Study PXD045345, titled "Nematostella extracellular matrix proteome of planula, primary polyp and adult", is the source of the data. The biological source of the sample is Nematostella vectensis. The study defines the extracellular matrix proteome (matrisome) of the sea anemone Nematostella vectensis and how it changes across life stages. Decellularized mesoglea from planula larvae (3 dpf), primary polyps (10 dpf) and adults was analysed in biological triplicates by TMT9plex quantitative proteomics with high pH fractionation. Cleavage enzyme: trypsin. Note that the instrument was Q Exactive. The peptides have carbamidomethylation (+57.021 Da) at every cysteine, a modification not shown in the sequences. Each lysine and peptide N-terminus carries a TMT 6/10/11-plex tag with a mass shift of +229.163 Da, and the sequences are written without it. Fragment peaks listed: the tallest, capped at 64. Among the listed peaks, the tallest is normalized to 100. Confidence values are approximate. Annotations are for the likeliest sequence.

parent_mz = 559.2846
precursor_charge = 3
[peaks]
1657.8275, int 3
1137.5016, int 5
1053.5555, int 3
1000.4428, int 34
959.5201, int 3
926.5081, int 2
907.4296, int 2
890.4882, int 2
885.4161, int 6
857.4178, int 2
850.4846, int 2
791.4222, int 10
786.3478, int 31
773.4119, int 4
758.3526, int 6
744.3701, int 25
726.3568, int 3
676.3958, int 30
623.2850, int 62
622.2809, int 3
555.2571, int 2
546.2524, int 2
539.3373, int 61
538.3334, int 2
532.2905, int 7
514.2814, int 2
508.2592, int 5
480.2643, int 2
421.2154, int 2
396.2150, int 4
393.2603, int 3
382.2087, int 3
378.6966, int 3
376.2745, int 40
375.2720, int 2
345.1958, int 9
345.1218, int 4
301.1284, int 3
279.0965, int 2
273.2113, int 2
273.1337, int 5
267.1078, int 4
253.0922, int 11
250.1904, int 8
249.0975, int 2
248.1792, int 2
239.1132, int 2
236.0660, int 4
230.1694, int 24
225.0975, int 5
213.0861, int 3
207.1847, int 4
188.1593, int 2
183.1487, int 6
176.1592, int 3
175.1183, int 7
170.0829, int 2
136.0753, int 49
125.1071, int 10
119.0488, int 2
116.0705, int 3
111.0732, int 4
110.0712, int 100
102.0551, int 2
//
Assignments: 376.2745: y1, 539.3373: y2, 676.3958: y3, 791.4222: y4, 396.2150: y4^2, 890.4882: y5, 1053.5555: y6, 345.1958: b1, 508.2592: b2, 623.2850: b3, 786.3478: b4, 885.4161: b5, 1000.4428: b6, 1137.5016: b7, 773.4119: y4-H2O, 480.2643: a2, 758.3526: a4, 857.4178: a5, 225.0975: internal DH-CO, 253.0922: internal DH, 273.1337: internal HY-CO, 279.0965: internal YD, 301.1284: internal HY, 110.0712: Imm-H, 136.0753: Imm-Y, 230.1694: whole tag, 111.0732: Imm-H M+1
Candidate: N(+0.98)YDYVDHYK, probability 99%
PTMs: deamidation on N1
Error: +1.5 ppm
Cleavages seen: 8 of 8
Taxon: Nematostella vectensis
Measured neutral mass: 1674.832 Da
Order not fixed by the main ion series: none